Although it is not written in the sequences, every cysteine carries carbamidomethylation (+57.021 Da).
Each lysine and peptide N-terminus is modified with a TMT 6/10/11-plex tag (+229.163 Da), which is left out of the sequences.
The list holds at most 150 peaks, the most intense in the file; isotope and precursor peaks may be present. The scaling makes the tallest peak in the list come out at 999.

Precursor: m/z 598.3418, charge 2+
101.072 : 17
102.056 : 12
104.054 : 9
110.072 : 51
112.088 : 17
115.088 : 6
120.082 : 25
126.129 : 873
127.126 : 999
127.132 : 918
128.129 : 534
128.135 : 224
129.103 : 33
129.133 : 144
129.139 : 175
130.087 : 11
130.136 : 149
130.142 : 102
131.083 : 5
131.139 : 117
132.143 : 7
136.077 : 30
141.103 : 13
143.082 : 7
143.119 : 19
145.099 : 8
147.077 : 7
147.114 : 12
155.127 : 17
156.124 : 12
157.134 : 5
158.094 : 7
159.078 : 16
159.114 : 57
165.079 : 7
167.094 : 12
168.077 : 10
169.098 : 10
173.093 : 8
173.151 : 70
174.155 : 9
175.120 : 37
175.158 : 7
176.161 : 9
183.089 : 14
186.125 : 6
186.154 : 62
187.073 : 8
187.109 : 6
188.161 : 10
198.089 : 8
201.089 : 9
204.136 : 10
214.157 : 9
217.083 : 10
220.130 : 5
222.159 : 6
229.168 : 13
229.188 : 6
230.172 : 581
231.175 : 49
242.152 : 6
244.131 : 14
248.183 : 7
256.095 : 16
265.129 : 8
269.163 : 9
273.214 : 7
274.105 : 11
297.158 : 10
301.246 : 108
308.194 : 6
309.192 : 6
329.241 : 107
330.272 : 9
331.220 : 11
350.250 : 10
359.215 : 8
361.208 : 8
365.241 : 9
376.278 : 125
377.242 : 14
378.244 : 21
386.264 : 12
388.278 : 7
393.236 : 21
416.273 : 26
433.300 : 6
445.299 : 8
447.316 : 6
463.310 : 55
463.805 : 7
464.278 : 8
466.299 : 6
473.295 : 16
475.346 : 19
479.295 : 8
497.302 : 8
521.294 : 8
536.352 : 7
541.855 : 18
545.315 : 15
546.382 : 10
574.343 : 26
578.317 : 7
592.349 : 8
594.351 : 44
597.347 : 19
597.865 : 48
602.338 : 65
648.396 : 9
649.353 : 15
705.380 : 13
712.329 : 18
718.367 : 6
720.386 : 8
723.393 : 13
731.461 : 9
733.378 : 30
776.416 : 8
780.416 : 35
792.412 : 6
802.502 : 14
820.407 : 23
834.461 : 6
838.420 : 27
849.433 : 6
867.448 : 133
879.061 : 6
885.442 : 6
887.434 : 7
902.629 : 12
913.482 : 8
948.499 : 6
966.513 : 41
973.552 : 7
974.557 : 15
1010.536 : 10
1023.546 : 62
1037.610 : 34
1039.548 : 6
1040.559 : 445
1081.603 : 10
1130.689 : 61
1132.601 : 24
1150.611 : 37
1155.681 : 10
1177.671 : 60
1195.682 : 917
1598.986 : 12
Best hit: VSGEMSK
Conf.: high
Mods: only the fixed ones | Calculated mass: 1194.6684 Da | Cleavages seen: 6 of 6 | Protein match: ABC-type transporter, periplasmic component: HAAT family (H16_A3630, Q0K5N4) | Residues: 254-260 | Organism: Cupriavidus necator | Measured neutral mass: 1194.669 Da | Residues the ladder does not order: none
Fragment ions: y1 at 376.278; y2 at 463.310; y3 at 594.351; y4 at 723.393; y5 at 780.416; y6 at 867.448; b1 at 329.241; b2 at 416.273; b3 at 473.295; b4 at 602.338; b5 at 733.378; b6 at 820.407; y4-H2O at 705.380; y6-H2O at 849.433; a1 at 301.246; a2 at 388.278; a3 at 445.299; a4 at 574.343; a6 at 792.412; precursor at 1195.682; imm. E at 102.056; imm. M at 104.054; intact tag at 230.172; reporter at 126.129; reporter at 127.126; reporter at 127.132; reporter at 128.129; reporter at 128.135; reporter at 129.133; reporter at 129.139; reporter at 130.136; reporter at 130.142; reporter at 131.139; reporter iso1 at 132.143; intact tag iso1 at 231.175

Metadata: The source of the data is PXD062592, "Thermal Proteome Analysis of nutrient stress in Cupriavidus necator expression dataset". Sampled organism(s): Cupriavidus necator H16. Sample details: strain: H16; material: cells. Digestion enzyme: trypsin. The instrument in this experiment was Q Exactive. These are deconvoluted peaks, so an ion of higher charge, the precursor included, can appear at its 1+ m/z.